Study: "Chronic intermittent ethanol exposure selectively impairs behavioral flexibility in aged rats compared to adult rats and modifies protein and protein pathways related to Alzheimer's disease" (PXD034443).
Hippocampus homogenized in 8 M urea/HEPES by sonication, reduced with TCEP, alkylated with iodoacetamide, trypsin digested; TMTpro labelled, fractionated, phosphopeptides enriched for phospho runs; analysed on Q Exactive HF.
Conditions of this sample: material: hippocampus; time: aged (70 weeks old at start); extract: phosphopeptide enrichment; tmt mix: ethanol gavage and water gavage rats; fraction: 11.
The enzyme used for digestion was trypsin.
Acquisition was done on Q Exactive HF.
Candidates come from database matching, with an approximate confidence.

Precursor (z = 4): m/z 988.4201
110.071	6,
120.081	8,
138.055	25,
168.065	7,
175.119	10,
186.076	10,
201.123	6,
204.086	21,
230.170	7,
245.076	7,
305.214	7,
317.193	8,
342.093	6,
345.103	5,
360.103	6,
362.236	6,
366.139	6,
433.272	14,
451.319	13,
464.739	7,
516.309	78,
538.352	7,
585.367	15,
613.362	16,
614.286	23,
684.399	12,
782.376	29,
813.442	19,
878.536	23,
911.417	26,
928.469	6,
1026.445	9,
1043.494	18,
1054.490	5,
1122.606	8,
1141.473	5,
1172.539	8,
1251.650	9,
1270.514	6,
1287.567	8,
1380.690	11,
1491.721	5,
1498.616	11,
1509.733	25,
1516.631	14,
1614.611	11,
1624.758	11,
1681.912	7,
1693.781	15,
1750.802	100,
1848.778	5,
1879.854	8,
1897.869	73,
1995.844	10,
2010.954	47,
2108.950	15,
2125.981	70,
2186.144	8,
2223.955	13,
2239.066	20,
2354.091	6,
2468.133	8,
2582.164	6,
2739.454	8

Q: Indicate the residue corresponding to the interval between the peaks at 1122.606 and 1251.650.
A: They sit 129.044 apart, and that matches glutamate (E) (residue mass 129.043).

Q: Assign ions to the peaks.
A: 175.119 = y1, 317.193 = y3, 878.536 = y5, 1122.606 = y7, 1251.650 = y8, 1380.690 = y9, 1509.733 = y10, 1624.758 = y11, 1848.778 = y13, 1995.844 = y14, 2223.955 = y16, 362.236 = b1, 433.272 = b2, 614.286 = b3, 782.376 = b5, 911.417 = b6, 1026.445 = b7, 1141.473 = b8, 1270.514 = b9, 1614.611 = b12, 1491.721 = y10-H2O, 1693.781 = y12-H3PO4, 1750.802 = y13-H3PO4, 1897.869 = y14-H3PO4, 2010.954 = y15-H3PO4, 2125.981 = y16-H3PO4, 2239.066 = y17-H3PO4, 2354.091 = y18-H3PO4, 2468.133 = y19-H3PO4, 516.309 = b3-H3PO4, 613.362 = b4-H3PO4, 684.399 = b5-H3PO4, 813.442 = b6-H3PO4, 928.469 = b7-H3PO4, 1043.494 = b8-H3PO4, 1172.539 = b9-H3PO4, 1287.567 = b10-H3PO4, 1516.631 = b12-H3PO4, 245.076 = internal-ED, 342.093 = internal-EDD-H2O, 345.103 = internal-DND, 360.103 = internal-EDD, 120.081 = imm(F), 305.214 = cleaved tag

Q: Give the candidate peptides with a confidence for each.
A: (tmtpro)-GAT(ph)PAEDDEDNDIDLFGS(ph)DEEEEDK(tmtpro)EAAR
Conf.: 0.99

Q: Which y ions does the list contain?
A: y1, y3, y5, y7, y8, y9, y10, y11, y13, y14 and y16.

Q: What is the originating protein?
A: Elongation factor 1-delta (Eef1d, Q68FR9), residues 145 to 173; number of other genes with the same peptide: 1.